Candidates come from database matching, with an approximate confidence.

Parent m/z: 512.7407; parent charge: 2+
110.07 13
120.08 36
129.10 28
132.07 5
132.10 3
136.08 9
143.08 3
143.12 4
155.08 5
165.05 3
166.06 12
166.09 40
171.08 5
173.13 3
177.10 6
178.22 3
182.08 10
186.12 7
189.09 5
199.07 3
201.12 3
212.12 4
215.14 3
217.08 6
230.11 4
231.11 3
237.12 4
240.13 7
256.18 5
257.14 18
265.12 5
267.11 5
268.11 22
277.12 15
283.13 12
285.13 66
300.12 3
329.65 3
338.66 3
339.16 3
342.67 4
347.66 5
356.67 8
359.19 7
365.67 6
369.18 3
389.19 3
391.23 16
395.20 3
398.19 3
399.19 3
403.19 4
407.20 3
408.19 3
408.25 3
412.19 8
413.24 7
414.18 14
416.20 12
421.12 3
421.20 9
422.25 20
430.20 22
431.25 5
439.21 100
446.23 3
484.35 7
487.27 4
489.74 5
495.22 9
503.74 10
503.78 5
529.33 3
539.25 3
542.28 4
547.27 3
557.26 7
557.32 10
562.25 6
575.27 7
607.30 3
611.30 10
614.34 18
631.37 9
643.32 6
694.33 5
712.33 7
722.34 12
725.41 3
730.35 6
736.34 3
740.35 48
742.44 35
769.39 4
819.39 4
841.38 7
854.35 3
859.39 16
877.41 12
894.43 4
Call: FHEKTSEF (confidence 0.99)
Chemical formula: C47H65N11O15 | Precursor mass error: +0.7 ppm | Intensity explained: 51% | Protein: Cationic amino acid transporter 2 (SLC7A2, P52569) | Taxon: Homo sapiens | Precursor neutral mass: 1023.467 Da | Order taken from the database: none
Matched peaks: 110.07: H immonium, 120.08: F immonium, 166.09: y1, 171.08: TS-18 internal, 189.09: TS internal, 199.07: SE-18 internal, 217.08: SE internal, 257.14: a2, 267.11: HE internal, 277.12: y2-18, 285.13: b2, 359.19: EKT internal, 395.20: HEK internal, 414.18: b3, 421.20: b7-18^2, 430.20: b7^2, 439.21: y7^2, 446.23: EKTS internal, 503.74: prec-18^2, 542.28: b4, 611.30: y5, 643.32: b5, 722.34: y6-18, 730.35: b6, 740.35: y6, 841.38: b7-18, 859.39: b7, 877.41: y7
Looks chimeric with: RVPGFGKTY, charge 2, m/z 512.78; its peaks: 182.08: y1, 256.18: b2, 283.13: y2, 557.32: b5, 614.34: b6, 742.44: b7, 769.39: y7

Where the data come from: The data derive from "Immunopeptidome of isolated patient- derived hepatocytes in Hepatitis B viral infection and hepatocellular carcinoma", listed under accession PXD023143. Sample from Homo sapiens. The sample: extract: HLA-I bound peptides (immunoprecipitation). Prep note: protease digestion skipped. Setup: Orbitrap Fusion Lumos, HCD.